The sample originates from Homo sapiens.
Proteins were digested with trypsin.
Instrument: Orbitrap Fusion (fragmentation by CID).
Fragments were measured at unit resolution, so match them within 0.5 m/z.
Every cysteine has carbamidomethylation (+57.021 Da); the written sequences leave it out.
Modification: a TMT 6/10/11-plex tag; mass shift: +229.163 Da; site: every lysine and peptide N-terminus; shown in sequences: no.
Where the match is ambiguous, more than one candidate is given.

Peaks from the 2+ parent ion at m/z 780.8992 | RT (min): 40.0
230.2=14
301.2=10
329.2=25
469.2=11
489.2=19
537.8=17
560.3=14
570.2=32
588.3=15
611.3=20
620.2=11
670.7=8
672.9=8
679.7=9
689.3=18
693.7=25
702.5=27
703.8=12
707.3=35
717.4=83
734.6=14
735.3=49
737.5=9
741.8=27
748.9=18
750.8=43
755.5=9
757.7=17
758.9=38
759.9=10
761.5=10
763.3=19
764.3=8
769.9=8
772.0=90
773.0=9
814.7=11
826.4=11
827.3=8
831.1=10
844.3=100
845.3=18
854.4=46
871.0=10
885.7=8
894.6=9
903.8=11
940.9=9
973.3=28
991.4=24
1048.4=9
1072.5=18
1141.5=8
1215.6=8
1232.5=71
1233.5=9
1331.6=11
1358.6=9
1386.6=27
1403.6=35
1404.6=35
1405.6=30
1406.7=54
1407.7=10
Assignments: 301.2 = a1, 329.2 = b1, 469.2 = y3, 489.2 = b2, 560.3 = a3, 570.2 = y4, 588.3 = b3, 620.2 = b8²⁺, 689.3 = a4, 707.3 = y5, 717.4 = b4, 772.0 = precursor-H2O²⁺, 826.4 = a5 or y6-H2O, 844.3 = y6, 845.3 = y6 M+1, 854.4 = b5, 973.3 = y7, 991.4 = b6, 1072.5 = y8, 1215.6 = y9-NH3, 1232.5 = y9, 1233.5 = y9 M+1, 1358.6 = a9, 1386.6 = b9
Rank 1: VCVEHHTFFR
Confidence: near certain
PTMs: only the fixed ones | Formula: C68[13C]4H106N19[15N]O17S | Monoisotopic mass: 1559.7870 Da | Error: -2.0 ppm | Share of listed intensity explained: 51% | Backbone bonds with an ion: 9 of 9 | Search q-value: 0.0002 | Neutral mass: 1559.784 Da